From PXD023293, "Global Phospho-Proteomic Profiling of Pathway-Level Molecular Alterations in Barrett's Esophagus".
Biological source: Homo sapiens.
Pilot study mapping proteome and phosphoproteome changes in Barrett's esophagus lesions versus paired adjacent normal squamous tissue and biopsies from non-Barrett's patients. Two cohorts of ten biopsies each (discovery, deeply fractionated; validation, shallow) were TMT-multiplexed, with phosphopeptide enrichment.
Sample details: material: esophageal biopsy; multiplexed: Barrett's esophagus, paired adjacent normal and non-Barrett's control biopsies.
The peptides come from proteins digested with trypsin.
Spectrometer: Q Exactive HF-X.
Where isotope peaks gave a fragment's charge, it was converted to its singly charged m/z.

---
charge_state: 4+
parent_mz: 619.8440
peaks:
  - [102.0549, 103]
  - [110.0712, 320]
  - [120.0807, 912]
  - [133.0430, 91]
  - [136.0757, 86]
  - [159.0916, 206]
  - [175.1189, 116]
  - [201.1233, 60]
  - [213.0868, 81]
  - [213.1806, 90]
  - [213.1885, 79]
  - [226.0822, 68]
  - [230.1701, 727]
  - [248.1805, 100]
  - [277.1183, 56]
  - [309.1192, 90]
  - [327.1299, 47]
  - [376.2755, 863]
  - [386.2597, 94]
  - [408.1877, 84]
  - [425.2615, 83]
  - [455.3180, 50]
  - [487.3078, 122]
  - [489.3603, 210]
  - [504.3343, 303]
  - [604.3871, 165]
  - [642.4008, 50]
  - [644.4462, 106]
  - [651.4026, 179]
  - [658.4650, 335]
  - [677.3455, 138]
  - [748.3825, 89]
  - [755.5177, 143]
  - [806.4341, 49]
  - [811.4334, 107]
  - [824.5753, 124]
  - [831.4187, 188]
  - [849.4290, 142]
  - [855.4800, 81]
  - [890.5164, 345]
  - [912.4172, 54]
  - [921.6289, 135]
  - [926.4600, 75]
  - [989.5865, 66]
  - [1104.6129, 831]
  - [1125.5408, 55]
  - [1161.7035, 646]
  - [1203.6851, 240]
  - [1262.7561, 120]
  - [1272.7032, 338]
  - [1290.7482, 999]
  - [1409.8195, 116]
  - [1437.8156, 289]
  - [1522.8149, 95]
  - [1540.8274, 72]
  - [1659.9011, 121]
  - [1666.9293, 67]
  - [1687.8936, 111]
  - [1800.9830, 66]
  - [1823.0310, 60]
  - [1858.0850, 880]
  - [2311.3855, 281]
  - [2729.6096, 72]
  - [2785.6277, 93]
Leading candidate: [+229.1629]-AK[+229.1629]PPPPDEFLDC[+57.0215]FQK[+229.1629] [very strong]
Modifications: a TMT 6/10/11-plex tag on the N-terminus, a TMT 6/10/11-plex tag on K2, carbamidomethylation on C12 and a TMT 6/10/11-plex tag on K15; Formula: C106[13C]12H181N22[15N]3O30S; Monoisotopic mass: 2475.3441 Da; Error: +1.1 ppm; Intensity explained: 47%; Bonds covered: 10 of 14; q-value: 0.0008; Source protein: Epidermal growth factor receptor kinase substrate 8 (EPS8, Q12929); Location: 320-334
Peaks accounted for: y1 376.28, y2 504.33, y3 651.40, y4 811.43, y5 926.46, b2 658.47, b3 755.52, b7 1161.70, b8 1290.75, b9 1437.82, y2-17 487.31, a8 1262.76, a9 1409.82, immonium E 102.05, immonium F 120.08, immonium C(cam) 133.04, cleaved tag 230.17